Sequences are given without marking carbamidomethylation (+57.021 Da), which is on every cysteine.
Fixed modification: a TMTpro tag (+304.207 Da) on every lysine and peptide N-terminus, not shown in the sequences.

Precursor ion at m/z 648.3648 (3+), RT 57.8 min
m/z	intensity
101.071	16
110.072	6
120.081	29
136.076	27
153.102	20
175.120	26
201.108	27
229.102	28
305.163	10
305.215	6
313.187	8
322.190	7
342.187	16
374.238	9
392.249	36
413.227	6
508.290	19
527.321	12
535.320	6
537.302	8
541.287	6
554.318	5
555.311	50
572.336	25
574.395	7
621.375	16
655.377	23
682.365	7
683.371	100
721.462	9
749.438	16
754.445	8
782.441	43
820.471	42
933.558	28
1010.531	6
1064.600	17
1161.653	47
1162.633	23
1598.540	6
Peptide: SYQVPMLAQLSVFR (99%)
Formula: C83[13C]7H144N20[15N]2O23S
Calculated mass: 1942.0671 Da
Mass error: +2.8 ppm
Explained intensity: 85%
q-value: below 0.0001
Protein match: Glia-derived nexin (Serpine2, Q07235)
Organism: Mus musculus
Order not shown by the fragments: S11-V12
Fragment ions: b3 at 683.371 | b2 at 555.311 | y10 at 1161.653 | b4 at 782.441 | y7 at 820.471 | b1 at 392.249 | imm F at 120.081 | internal PM at 229.102 | y8 at 933.558 | internal PM-CO at 201.108 | imm Y at 136.076 | y1 at 175.120 | a3 at 655.377 | y4 at 508.290 | y9 at 1064.600 | y5 at 621.375 | y6 at 749.438 | imm Q at 101.071 | internal PML at 342.187 | a2 at 527.321 | y2-NH3 at 305.163 | internal LAQ at 313.187 | a4 at 754.445 | b2-H2O at 537.302 | y2 at 322.190 | internal PMLAQ at 541.287 | whole tag at 305.215 | b6 at 1010.531 | internal PMLA at 413.227

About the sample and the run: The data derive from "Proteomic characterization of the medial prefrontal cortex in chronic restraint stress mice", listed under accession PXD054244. Source organism: Mus musculus. Sample conditions: material: medial prefrontal cortex. Proteins were subjected to digestion with trypsin. The spectra were recorded on Orbitrap Fusion Lumos.